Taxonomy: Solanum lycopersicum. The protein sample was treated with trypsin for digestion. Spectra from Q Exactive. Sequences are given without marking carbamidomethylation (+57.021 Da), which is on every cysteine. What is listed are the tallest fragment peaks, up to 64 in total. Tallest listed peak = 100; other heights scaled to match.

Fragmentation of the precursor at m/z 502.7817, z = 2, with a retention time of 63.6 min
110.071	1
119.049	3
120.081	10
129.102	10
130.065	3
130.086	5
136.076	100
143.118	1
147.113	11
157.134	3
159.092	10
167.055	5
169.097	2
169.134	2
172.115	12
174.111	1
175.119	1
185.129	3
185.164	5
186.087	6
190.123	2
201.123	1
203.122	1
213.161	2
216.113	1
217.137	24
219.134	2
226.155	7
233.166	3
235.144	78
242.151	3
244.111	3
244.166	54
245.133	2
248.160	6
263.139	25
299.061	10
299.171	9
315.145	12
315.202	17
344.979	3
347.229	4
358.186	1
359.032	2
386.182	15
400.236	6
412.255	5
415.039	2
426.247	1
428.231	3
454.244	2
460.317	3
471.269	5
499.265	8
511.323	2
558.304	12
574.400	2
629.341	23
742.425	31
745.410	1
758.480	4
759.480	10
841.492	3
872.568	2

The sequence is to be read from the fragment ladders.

The neutral mass is 1003.549 Da for the 2+ precursor at m/z 502.7817.

y series from the C-terminal end, starting value H2O + H+ (19.018):
y1 147.113: +128.095 = K
y2 244.166: +97.053 = P
y3 315.202: +71.036 = A
y5 558.304: +243.102 = perhaps D + K, or D + Q, or E + N, or G + W (order unknown)
y6 629.341: +71.037 = A
y7 742.425: +113.084 = L/I
y8 841.492: +99.067 = V
Delta (MH+ - last y): 163.06 = Y

These singly charged ions give only part of the sequence: YVLA[gap 243.102]APK. Each L may be isoleucine.

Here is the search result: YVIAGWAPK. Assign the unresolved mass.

Gap 243.102 -> GW (243.101)
Calculated mass 1003.549 Da; observed 1003.549 Da.

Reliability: 0.99
Matched peaks:
- y(1)-H2O, 129.102
- y(1)-NH3, 130.086
- Y immonium, 136.076
- y(1), 147.113
- internal-IA-CO, 157.134
- W immonium, 159.092
- internal-AP, 169.097
- internal-IA, 185.129
- internal-VI-CO, 185.164
- internal-VI, 213.161
- y(2)-H2O, 226.155
- a(2), 235.144
- internal-IAG, 242.151
- y(2), 244.166
- b(2), 263.139
- internal-AGW, 315.145
- y(3), 315.202
- internal-AGWA, 386.182
- internal-IAGW, 428.231
- y(5), 558.304
- y(6), 629.341
- y(7), 742.425
- y(8), 841.492